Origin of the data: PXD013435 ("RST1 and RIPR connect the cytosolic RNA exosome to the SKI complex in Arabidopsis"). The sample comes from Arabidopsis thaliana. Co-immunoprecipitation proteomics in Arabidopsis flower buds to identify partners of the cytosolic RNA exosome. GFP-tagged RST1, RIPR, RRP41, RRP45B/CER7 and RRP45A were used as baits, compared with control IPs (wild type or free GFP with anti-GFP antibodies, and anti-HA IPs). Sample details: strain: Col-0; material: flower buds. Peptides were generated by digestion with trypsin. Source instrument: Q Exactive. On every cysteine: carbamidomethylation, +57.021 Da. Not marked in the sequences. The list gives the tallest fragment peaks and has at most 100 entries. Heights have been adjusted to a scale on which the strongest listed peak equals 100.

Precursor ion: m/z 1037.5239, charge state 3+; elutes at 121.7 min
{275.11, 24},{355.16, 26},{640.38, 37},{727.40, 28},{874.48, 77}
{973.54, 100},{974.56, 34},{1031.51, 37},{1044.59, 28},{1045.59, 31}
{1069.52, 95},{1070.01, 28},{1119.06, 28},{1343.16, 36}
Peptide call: GAALLHQ(deam)EGAREVYACTTHAVFSPPAISR - 45%; something unlisted - 55%
Peak labels: 640.38 y6, 727.40 y7, 874.48 y8, 973.54 y9, 1044.59 y10, 1343.16 y24++, 1069.52 b20++, 1119.06 b21++, 1031.51 precursor-H2O+++, 1045.59 y10 isotope